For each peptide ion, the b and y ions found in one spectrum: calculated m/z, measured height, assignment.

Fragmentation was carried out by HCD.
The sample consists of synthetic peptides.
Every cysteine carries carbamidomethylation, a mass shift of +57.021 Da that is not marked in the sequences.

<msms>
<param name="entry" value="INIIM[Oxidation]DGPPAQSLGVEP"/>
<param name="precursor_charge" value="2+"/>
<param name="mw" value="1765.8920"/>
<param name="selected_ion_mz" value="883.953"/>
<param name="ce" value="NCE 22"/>
<mass_to_charge>116.071 228.134 245.113 341.218 344.182 401.203 454.302 514.287 601.338 716.365 729.378 773.386 870.439 994.520 1038.529 1051.542 1166.587 1313.604 1366.703 1423.725 1522.793 1651.836</mass_to_charge>
<relInt>74 39 100 95 13 26 66 13 71 39 29 50 13 42 50 53 100 32 61 45 90 13</relInt>
<ann>"y1" "b2" "y2" "b3" "y3" "y4" "b4" "y5" "b5" "b6" "y7" "b7" "b8" "y10" "b10" "y11" "b11" "y13" "b13" "b14" "b15" "b16"</ann>
</msms>

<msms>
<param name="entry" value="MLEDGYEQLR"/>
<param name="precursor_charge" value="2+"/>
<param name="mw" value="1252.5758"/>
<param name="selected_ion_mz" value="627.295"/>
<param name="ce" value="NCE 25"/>
<mass_to_charge>175.119 245.132 288.203 374.174 416.262 489.201 505.233 545.304 546.223 561.775 708.367 709.286 765.389 880.416 966.387 1009.458 1079.471 1122.543</mass_to_charge>
<relInt>7 49 5 10 9 7 3 15 1 10 8 2 27 52 1 100 1 17</relInt>
<ann>"y1" "b2" "y2" "b3" "y3" "b4" "y8^2+" "y4" "b5" "y9^2+" "y5" "b6" "y6" "y7" "b8" "y8" "b9" "y9"</ann>
</msms>

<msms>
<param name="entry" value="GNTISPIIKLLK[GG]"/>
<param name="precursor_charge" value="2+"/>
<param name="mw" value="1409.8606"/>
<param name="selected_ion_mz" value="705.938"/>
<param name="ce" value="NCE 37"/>
<mass_to_charge>172.072 261.156 273.119 374.240 386.203 469.823 473.235 487.324 615.419 683.372 728.503 841.587 938.640 1025.672 1037.635 1138.756 1150.719</mass_to_charge>
<relInt>49 52 100 35 6 10 6 17 56 1 32 9 54 37 6 4 2</relInt>
<ann>"b2" "y1" "b3" "y2" "b4" "y7^2+" "b5" "y3" "y4" "b7" "y5" "y6" "y7" "y8" "b10" "y9" "b11"</ann>
</msms>